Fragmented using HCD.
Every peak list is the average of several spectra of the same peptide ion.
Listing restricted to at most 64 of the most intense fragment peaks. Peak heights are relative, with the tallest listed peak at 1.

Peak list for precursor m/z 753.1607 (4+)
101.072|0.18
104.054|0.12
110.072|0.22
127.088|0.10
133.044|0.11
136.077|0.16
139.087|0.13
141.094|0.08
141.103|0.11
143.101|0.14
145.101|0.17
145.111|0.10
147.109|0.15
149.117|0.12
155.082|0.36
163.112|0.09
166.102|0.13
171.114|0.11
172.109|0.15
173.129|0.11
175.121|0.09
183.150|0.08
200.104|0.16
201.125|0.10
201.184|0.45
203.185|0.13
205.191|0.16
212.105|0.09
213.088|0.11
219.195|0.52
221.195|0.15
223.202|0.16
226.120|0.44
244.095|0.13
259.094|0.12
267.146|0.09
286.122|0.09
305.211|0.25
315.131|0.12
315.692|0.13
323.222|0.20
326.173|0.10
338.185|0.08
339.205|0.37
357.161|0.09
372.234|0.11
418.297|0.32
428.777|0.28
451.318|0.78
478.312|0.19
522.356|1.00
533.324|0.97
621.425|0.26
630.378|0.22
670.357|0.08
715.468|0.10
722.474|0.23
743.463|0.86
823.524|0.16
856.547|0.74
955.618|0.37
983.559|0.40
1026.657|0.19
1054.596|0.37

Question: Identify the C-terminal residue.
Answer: The residue is lysine (K).

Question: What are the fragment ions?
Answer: y1 at 451.32, y2 at 522.36, y3 at 621.43, y4 at 722.47, y5 at 823.52, y6 at 983.56, y7 at 1054.60, y10 2+ at 670.36, b1 at 418.30, b2 at 533.32, b3 at 630.38, b4 at 743.46, b5 at 856.55, b6 at 955.62, b7 at 1026.66, a4 at 715.47, int(GP-CO) at 127.09, int(GP) at 155.08, int(VA) at 171.11, int(AQ-CO) at 172.11, int(SL-CO) at 173.13, int(AQ) at 200.10, int(SL) at 201.13, int(GPG) at 212.11, int(DP) at 213.09, int(QD) at 244.10, int(PGM) at 286.12, int(AQD) at 315.13, int(DPI) at 326.17, int(PGMA) at 357.16, imm(Q) at 101.07, imm(M) at 104.05, imm(C(cam)) at 133.04, cleaved tag at 305.21

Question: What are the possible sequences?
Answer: [+304.2054]-IDPIIVAQDGSLSGPGMAC[+57.0215]TTVAK[+304.2054]
Certainty: very high, 99%